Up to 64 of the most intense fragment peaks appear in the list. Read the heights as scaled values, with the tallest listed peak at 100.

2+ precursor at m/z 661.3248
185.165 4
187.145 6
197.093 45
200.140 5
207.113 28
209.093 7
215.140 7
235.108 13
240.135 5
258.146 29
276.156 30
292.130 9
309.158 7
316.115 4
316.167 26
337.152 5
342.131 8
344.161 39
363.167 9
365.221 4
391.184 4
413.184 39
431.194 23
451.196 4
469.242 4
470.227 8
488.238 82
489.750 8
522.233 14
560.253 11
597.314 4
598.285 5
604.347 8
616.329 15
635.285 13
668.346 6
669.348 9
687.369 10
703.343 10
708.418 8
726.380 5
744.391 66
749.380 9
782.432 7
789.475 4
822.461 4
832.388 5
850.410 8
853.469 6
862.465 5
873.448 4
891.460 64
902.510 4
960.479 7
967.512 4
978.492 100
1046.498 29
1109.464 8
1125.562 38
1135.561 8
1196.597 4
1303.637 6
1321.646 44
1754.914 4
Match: no peptide assigned

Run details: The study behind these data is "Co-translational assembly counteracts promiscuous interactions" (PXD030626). Sample organism: Saccharomyces cerevisiae. The study asks whether structural motifs in yeast nucleoporins drive co-translational assembly of nuclear pore subcomplexes. Quantitative mass spectrometry of StrepII-tagged Nsp1 pull-downs compared complex composition between Nup57 wild-type and Nup57 mutant strains (alpha-beta domain deletion and CCS1 chimeras with Nup82). Recorded for this sample: material: affinity pull-down eluate. Digested with trypsin. For these measurements the instrument was Orbitrap Fusion Lumos. Fragments with a clear isotope pattern were recalculated as singly charged ions.